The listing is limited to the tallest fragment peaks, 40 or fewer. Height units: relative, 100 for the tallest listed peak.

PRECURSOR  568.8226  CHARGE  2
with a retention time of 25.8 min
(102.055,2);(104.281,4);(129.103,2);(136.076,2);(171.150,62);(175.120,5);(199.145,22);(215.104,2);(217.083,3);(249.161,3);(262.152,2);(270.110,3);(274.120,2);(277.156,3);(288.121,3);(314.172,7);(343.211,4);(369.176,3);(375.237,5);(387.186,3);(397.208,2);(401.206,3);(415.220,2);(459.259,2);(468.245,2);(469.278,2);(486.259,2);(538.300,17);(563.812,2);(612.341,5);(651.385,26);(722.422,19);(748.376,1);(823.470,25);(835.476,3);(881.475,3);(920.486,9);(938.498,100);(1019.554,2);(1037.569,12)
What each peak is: 136.076 = imm. Y; 171.150 = a2; 175.120 = y1; 199.145 = b2; 215.104 = int VD; 217.083 = int DT; 249.161 = int LY-CO; 262.152 = y2; 270.110 = int DTA-H2O; 277.156 = int LY; 288.121 = int DTA; 314.172 = b3; 375.237 = y3; 387.186 = int VDTA; 397.208 = b4-H2O; 401.206 = int DTAL; 415.220 = b4; 468.245 = b5-H2O; 486.259 = b5; 538.300 = y4; 651.385 = y5; 722.422 = y6; 823.470 = y7; 920.486 = y8-H2O; 938.498 = y8; 1019.554 = y9-H2O; 1037.569 = y9
Proposed sequence: VVDTALYLSR 99%
Modified residues: none | Calculated monoisotopic mass: 1135.6237 Da | Precursor error: +6.1 ppm | Bond coverage: 9 of 9 | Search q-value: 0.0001

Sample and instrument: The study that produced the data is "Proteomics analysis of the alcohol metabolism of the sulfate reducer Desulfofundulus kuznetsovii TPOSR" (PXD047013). Material from Desulfofundulus sp. TPOSR was analysed. The sample: strain: TPOSR (DSM 110707); genome: GCF_011393055.1; material: cells; treatment: lactate (20 mM) as electron donor; time: mid-exponential phase. Peptides were generated by digestion with trypsin. Fragment spectra were generated by HCD and measured on Orbitrap Exploris 480.